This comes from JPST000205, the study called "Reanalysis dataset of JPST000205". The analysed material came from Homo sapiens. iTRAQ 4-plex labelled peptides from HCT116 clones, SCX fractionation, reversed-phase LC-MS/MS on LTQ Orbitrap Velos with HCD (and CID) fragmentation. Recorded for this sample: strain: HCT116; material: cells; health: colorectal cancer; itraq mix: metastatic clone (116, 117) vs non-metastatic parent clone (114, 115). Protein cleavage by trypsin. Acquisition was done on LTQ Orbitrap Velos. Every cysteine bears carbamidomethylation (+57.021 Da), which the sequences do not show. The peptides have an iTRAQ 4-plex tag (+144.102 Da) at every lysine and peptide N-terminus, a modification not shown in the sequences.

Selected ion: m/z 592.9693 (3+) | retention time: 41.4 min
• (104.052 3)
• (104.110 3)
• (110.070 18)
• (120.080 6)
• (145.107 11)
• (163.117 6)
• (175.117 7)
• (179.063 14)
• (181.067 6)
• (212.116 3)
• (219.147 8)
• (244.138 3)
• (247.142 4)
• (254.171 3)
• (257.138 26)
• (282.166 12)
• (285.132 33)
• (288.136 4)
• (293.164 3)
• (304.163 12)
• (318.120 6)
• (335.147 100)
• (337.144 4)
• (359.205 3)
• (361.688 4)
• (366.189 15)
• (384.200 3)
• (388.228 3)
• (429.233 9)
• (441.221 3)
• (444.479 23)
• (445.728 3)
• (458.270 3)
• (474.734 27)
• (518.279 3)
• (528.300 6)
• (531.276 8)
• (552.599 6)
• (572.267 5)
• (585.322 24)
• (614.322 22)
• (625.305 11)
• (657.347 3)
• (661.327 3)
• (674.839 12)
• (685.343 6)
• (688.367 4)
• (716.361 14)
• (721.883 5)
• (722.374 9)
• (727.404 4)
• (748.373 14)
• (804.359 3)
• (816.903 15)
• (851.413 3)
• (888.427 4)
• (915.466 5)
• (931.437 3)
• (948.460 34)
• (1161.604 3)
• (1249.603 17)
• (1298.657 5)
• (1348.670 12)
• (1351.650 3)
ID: HFVGMLPEKDCR (0.99)
Molecular formula: C72[13C]6H125N21[15N]2O20S2
Monoisotopic mass: 1775.9055 Da
Precursor error: -10.9 ppm
Intensity explained: 67%
Bonds covered: 10 of 11
Organism: Homo sapiens
Observed mass: 1775.886 Da
Order taken from the database: K9-D10
Peak assignments: M immonium = 104.052; H immonium = 110.070; F immonium = 120.080; whole tag = 145.107; y1 = 175.117; int FV-CO = 219.147; int FV = 247.142; a1 = 254.171; b1 = 282.166; int VGM = 288.136; b4++ = 293.164; int FVG = 304.163; y2-NH3 = 318.120; y2 = 335.147; y4++ = 361.688; int KD = 388.228; b2 = 429.233; y6++ = 474.734; b3 = 528.300; y7++ = 531.276; b4 = 585.322; int PEKD = 614.322; y9++ = 625.305; y10++ = 674.839; a5 = 688.367; b5 = 716.361; b10++ = 721.883; y4 = 722.374; y11++ = 748.373; y5 = 851.413; y6-NH3 = 931.437; y6 = 948.460; y9 = 1249.603; y10 = 1348.670